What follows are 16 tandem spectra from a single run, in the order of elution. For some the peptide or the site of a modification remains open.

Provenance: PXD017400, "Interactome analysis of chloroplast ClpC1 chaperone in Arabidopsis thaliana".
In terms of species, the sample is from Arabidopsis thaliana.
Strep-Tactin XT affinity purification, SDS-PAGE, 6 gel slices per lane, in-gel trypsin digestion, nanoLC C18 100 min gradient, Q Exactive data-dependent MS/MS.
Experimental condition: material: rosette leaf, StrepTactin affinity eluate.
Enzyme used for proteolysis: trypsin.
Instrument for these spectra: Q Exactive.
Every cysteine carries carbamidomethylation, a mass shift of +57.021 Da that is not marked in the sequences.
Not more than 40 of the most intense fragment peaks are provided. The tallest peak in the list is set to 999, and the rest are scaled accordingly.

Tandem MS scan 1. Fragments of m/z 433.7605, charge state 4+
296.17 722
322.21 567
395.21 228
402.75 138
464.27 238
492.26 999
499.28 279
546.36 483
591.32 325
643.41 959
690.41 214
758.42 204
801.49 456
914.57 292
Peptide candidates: {"GAPVSAHVVIGTPGTLKK": "weak, 60%", "something else": "weak, 40%"}
Assigned peaks: 546.36 (y5); 643.41 (y6); 322.21 (y6^2); 801.49 (y8); 914.57 (y9); 395.21 (internal VSAH); 492.26 (internal PVSAH); 591.32 (internal PVSAHV)

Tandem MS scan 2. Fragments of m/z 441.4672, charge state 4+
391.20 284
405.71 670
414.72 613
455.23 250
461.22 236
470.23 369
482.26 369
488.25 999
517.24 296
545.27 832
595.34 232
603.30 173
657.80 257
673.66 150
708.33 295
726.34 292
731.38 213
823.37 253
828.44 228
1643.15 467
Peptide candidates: {"TLPHFTKDDYGPESR": "very strong, 99%"}
Molecular formula: C78H115N21O26 | Monoisotopic mass: 1761.8322 Da | Explained intensity: 48% | Cleavages seen: 7 of 14
Assigned peaks: 391.20 (y3); 488.25 (y4); 545.27 (y5); 708.33 (y6); 823.37 (y7); 657.80 (y11^2); 726.34 (y12^2); 470.23 (y4-H2O)

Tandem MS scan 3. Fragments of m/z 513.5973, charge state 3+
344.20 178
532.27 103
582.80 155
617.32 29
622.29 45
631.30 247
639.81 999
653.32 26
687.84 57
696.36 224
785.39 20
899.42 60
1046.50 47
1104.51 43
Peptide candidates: {"FINTFNDNRIER": "strong, 90%"}
Molecular formula: C67H103N21O21 | Monoisotopic mass: 1537.7637 Da | Explained intensity: 96% | Cleavages seen: 5 of 11
Assigned peaks: 344.20 (y5^2); 532.27 (y8^2); 582.80 (y9^2); 639.81 (y10^2); 696.36 (y11^2); 785.39 (y6-NH3); 899.42 (y7-NH3); 1046.50 (y8-NH3); 631.30 (y10-NH3^2); 687.84 (y11-NH3^2); 1104.51 (b9-H2O)

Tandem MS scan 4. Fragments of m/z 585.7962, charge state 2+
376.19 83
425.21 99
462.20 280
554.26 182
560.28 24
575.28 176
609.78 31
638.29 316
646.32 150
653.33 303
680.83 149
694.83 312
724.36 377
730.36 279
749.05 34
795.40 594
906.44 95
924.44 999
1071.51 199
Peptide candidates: {"VFEAAVEYSR": "very strong, 99%"}
Molecular formula: C53H79N13O17 | Monoisotopic mass: 1169.5717 Da | Explained intensity: 63% | Cleavages seen: 7 of 9
Assigned peaks: 425.21 (y3); 554.26 (y4); 653.33 (y5); 724.36 (y6); 795.40 (y7); 924.44 (y8); 1071.51 (y9); 376.19 (b3); 906.44 (y8-H2O)

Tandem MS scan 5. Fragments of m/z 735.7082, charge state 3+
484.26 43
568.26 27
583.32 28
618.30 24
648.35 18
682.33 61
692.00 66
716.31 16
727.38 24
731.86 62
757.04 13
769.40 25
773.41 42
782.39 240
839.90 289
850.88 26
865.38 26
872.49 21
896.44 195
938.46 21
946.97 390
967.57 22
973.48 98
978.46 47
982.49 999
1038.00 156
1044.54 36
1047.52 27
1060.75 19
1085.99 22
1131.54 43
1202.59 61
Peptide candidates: {"LQATLDTVQSTEEVREETR": "very strong, 99%"}
Molecular formula: C90H153N27O37 | Monoisotopic mass: 2204.0921 Da | Explained intensity: 80% | Cleavages seen: 9 of 18
Assigned peaks: 1047.52 (y8); 618.30 (y10^2); 682.33 (y11^2); 731.86 (y12^2); 782.39 (y13^2); 839.90 (y14^2); 896.44 (y15^2); 946.97 (y16^2); 982.49 (y17^2); 973.48 (y17-H2O^2); 1038.00 (y18-NH3^2)

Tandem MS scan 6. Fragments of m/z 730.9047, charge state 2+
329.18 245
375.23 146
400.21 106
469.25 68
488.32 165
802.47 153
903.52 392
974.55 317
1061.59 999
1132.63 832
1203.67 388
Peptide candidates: {"SGLAASATSQVLVEK": "strong, 90%"}
Molecular formula: C62H109N17O23 | Monoisotopic mass: 1459.7882 Da | Explained intensity: 92% | Cleavages seen: 6 of 14
Assigned peaks: 802.47 (y7); 903.52 (y8); 974.55 (y9); 1061.59 (y10); 1132.63 (y11); 1203.67 (y12); 329.18 (b4); 400.21 (b5); 469.25 (b6-H2O)

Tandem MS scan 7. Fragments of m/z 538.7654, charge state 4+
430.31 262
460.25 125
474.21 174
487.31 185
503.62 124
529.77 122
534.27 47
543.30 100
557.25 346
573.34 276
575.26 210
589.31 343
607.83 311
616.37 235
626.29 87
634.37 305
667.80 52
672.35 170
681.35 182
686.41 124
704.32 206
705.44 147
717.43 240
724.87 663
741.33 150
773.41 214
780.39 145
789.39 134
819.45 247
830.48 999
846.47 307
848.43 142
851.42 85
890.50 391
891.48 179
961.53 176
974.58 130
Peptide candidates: {"KSEETESEEEKETWGLLK": "strong, 90%"}
Molecular formula: C92H146N22O37 | Monoisotopic mass: 2151.0219 Da | Explained intensity: 41% | Cleavages seen: 8 of 17
Assigned peaks: 616.37 (y5); 717.43 (y6); 846.47 (y7); 974.58 (y8); 681.35 (y11^2); 724.87 (y12^2); 789.39 (y13^2); 474.21 (b4); 575.26 (b5); 543.30 (y9-H2O^2); 607.83 (y10-H2O^2); 672.35 (y11-H2O^2); 780.39 (y13-H2O^2); 557.25 (b5-H2O); 534.27 (precursor-H2O^4)

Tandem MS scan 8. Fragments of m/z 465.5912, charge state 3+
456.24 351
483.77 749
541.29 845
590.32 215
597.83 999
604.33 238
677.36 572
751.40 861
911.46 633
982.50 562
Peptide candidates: {"SIIDSKFENLTK": "strong, 90%"}
Molecular formula: C62H103N15O21 | Monoisotopic mass: 1393.7453 Da | Explained intensity: 61% | Cleavages seen: 5 of 11
Assigned peaks: 604.33 (y5); 751.40 (y6); 483.77 (y8^2); 541.29 (y9^2); 597.83 (y10^2)

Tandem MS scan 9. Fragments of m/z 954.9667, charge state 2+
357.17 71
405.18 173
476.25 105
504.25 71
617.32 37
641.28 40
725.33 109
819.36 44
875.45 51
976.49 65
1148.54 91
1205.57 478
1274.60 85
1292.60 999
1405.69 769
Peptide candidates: {"FAADVLSGGDTSTNVETPK": "strong, 90%"}
Molecular formula: C81H129N21O32 | Monoisotopic mass: 1907.9113 Da | Explained intensity: 89% | Cleavages seen: 7 of 18
Assigned peaks: 875.45 (y8); 976.49 (y9); 1148.54 (y11); 1205.57 (y12); 1292.60 (y13); 1405.69 (y14); 405.18 (b4); 504.25 (b5); 617.32 (b6); 476.25 (a5)

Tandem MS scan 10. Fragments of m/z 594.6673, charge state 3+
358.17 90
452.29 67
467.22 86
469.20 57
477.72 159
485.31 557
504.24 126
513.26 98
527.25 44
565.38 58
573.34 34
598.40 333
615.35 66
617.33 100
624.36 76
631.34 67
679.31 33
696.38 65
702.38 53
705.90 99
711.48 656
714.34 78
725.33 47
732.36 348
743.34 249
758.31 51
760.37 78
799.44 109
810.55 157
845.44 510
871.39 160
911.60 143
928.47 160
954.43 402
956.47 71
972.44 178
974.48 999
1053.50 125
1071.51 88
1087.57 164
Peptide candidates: {"LSHEEFQTVILPAAVK": "strong, 90%"}
Molecular formula: C82H132N20O24 | Monoisotopic mass: 1780.9723 Da | Explained intensity: 47% | Cleavages seen: 6 of 15
Assigned peaks: 485.31 (y5); 598.40 (y6); 711.48 (y7); 810.55 (y8); 911.60 (y9); 743.34 (b6); 871.39 (b7); 972.44 (b8); 1071.51 (b9); 725.33 (b6-H2O); 954.43 (b8-H2O); 477.72 (b8-H2O^2); 1053.50 (b9-H2O); 527.25 (b9-H2O^2)

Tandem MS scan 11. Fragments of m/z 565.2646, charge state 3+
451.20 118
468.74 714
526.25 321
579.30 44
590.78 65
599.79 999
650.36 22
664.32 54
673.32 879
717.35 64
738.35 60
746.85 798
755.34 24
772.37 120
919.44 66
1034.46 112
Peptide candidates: {"SNFFFDFGNTEGRR": "strong, 90%"}
Molecular formula: C76H104N22O23 | Monoisotopic mass: 1692.7645 Da | Explained intensity: 94% | Cleavages seen: 5 of 13
Assigned peaks: 468.74 (y8^2); 526.25 (y9^2); 599.79 (y10^2); 673.32 (y11^2); 746.85 (y12^2); 772.37 (y7-NH3); 919.44 (y8-NH3); 1034.46 (y9-NH3); 590.78 (y10-H2O^2); 664.32 (y11-H2O^2); 738.35 (y12-NH3^2)

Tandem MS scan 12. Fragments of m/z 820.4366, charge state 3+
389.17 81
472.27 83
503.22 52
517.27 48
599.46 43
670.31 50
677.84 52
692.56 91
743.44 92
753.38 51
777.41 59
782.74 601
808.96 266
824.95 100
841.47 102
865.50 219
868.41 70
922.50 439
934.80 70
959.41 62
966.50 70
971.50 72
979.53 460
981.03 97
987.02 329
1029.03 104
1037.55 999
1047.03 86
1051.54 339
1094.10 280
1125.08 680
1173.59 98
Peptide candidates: {"LPFEEYFSTRPLLIDKESFK": "strong, 90%"}
Molecular formula: C117H175N25O33 | Monoisotopic mass: 2458.2784 Da | Explained intensity: 48% | Cleavages seen: 7 of 19
Assigned peaks: 753.38 (y6); 979.53 (y8); 922.50 (y15^2); 987.02 (y16^2); 1051.54 (y17^2); 1125.08 (y18^2); 1173.59 (y19^2); 782.74 (y19^3)

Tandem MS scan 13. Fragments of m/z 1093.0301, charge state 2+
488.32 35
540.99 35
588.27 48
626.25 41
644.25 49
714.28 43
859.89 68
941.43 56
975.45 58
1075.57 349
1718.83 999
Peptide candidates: {"GFVYPENSSEPDFLDEIVK": "weak, 60%", "something else": "weak, 40%"}
Assigned peaks: 488.32 (y4); 1075.57 (y9); 1718.83 (y15); 859.89 (y15^2); 941.43 (y16^2); 588.27 (internal PDFLD); 644.25 (internal PENSSE)

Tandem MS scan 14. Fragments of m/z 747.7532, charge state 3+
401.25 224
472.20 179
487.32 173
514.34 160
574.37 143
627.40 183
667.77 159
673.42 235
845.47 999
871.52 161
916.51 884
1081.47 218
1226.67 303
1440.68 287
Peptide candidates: {"LSSIILQQLDDVAGDVSGLAVK": "strong, 90%"}
Molecular formula: C98H169N25O34 | Monoisotopic mass: 2240.2264 Da | Explained intensity: 77% | Cleavages seen: 8 of 21
Assigned peaks: 487.32 (y5); 574.37 (y6); 673.42 (y7); 845.47 (y9); 916.51 (y10); 401.25 (b4); 627.40 (b6); 1226.67 (b11); 472.20 (internal QLDD)

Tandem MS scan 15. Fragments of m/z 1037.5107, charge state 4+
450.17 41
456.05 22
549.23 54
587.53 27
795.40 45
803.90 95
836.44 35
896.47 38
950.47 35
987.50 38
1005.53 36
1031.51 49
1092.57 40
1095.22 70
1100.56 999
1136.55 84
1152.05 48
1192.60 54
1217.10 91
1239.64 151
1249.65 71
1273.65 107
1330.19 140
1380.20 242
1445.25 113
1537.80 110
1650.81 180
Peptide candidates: {"DGYNVEGLPENAETLIEEIIHDKEAQFSSPNLNVAYK": "weak, 60%", "something else": "weak, 40%"}
Assigned peaks: 1005.53 (y9); 1092.57 (y10); 1239.64 (y11); 1380.20 (y24^2); 1100.56 (y29^3); 450.17 (b4); 549.23 (b5)

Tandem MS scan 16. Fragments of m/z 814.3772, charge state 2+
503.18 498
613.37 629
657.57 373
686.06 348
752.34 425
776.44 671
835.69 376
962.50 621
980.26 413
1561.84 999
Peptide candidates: {"[Gln->pyro-Glu]-QEFDYWYPLDLR": "strong, 90%"}
Molecular formula: C79H102N16O22 | Monoisotopic mass: 1626.7355 Da | Explained intensity: 45% | Cleavages seen: 4 of 11
Assigned peaks: 613.37 (y5); 776.44 (y6); 962.50 (y7); 503.18 (b4)